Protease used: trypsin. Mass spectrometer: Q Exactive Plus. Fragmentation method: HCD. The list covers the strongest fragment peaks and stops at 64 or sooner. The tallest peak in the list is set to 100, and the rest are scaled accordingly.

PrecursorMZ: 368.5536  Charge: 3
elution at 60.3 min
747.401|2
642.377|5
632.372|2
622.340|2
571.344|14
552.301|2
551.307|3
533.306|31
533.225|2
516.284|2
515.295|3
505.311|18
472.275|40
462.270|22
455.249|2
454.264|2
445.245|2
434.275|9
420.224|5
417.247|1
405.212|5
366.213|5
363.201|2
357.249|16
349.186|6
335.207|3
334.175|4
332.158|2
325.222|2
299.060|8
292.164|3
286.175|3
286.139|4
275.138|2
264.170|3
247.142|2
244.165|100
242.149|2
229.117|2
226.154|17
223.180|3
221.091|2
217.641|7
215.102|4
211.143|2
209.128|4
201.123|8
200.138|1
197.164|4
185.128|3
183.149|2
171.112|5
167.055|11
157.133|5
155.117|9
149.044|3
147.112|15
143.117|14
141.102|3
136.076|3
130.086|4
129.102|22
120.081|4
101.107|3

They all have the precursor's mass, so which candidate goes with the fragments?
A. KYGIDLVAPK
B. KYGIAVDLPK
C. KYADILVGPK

Option: B; peptide: KYGIAVDLPK. b and y ion matches: 6 for A, 13 for B and 4 for C.

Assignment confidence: 0.99
Peaks accounted for: a1 = 101.107, y1-H2O = 129.102, y1-NH3 = 130.086, Imm-Y = 136.076, internal-GI-CO = 143.117, y1 = 147.112, internal-IA-CO = 157.133, internal-GI = 171.112, internal-LP-CO = 183.149, internal-IA = 185.128, internal-DL-CO = 201.123, internal-LP = 211.143, internal-VD = 215.102, internal-YG = 221.091, y2-H2O = 226.154, internal-DL = 229.117, internal-GIA = 242.149, y2 = 244.165, a2 = 264.170, b2-NH3 = 275.138, internal-AVD = 286.139, y5++ = 286.175, b2 = 292.164, b3-NH3 = 332.158, internal-YGI = 334.175, b3 = 349.186, y3 = 357.249, internal-YGIA = 405.212, a4 = 434.275, b4-NH3 = 445.245, y4-H2O = 454.264, y4-NH3 = 455.249, b4 = 462.270, y4 = 472.275, a5 = 505.311, b5-H2O = 515.295, b5-NH3 = 516.284, b5 = 533.306, y5 = 571.344, b6 = 632.372, y6 = 642.377, b7 = 747.401